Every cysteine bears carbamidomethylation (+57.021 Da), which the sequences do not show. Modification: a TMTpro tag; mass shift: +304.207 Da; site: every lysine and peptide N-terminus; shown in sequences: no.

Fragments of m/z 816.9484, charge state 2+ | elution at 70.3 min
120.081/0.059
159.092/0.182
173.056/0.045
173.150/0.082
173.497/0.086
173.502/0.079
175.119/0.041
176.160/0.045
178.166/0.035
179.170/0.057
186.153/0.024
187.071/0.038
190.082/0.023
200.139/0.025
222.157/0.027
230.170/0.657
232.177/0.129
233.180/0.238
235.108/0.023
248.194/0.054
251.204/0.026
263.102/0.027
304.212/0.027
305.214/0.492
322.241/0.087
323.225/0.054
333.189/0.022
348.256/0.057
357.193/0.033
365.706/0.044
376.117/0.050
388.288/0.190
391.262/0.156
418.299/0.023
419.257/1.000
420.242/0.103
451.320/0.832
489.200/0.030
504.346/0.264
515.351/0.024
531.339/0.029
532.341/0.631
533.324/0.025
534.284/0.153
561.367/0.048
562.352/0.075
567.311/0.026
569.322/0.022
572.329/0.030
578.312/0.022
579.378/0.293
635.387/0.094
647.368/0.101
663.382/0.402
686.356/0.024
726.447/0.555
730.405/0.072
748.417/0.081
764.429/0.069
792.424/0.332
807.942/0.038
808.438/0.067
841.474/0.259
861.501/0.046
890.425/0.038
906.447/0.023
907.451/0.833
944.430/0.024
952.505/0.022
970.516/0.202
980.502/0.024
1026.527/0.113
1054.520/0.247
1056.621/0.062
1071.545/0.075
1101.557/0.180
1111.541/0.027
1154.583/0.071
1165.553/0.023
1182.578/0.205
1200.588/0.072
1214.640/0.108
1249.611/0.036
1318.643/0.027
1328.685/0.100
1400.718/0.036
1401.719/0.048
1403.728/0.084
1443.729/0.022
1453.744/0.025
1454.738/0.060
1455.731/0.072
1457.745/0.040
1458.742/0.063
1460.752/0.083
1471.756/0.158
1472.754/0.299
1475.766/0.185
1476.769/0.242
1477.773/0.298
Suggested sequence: NLMEDFQK
How sure: 0.99
Modified residues: only the fixed ones
Calculated monoisotopic mass: 1631.8838 Da
Bonds covered: 7 of 7
From protein: Vacuolar protein sorting-associated protein 45 (Vps45, O08700)
Position in protein: 289-296
Protein's organism: Rattus norvegicus
Residues whose order the peaks leave open: none
Peak annotations: 120.081 = immonium F; 235.108 = DF-CO internal; 263.102 = DF internal; 305.214 = cleaved tag; 376.117 = MED internal; 391.262 = a_1; 419.257 = b_1; 451.320 = y_1; 489.200 = LMED internal; 504.346 = a_2; 532.341 = b_2; 561.367 = y_2-H2O; 562.352 = y_2-NH3; 579.378 = y_2; 635.387 = a_3; 663.382 = b_3; 726.447 = y_3; 764.429 = a_4; 792.424 = b_4; 807.942 = prec-H2O(2+); 808.438 = prec-NH3(2+); 841.474 = y_4; 890.425 = b_5-NH3; 907.451 = b_5; 952.505 = y_5-H2O; 970.516 = y_5; 1026.527 = a_6; 1054.520 = b_6; 1101.557 = y_6; 1154.583 = a_7; 1165.553 = b_7-NH3; 1182.578 = b_7; 1214.640 = y_7

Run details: Organism of origin: Rattus norvegicus. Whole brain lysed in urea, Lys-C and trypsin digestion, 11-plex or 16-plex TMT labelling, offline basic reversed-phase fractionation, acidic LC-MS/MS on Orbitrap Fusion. Conditions of this sample: material: whole brain. The proteins were cleaved with trypsin. Instrument = Orbitrap Fusion; fragmentation = HCD.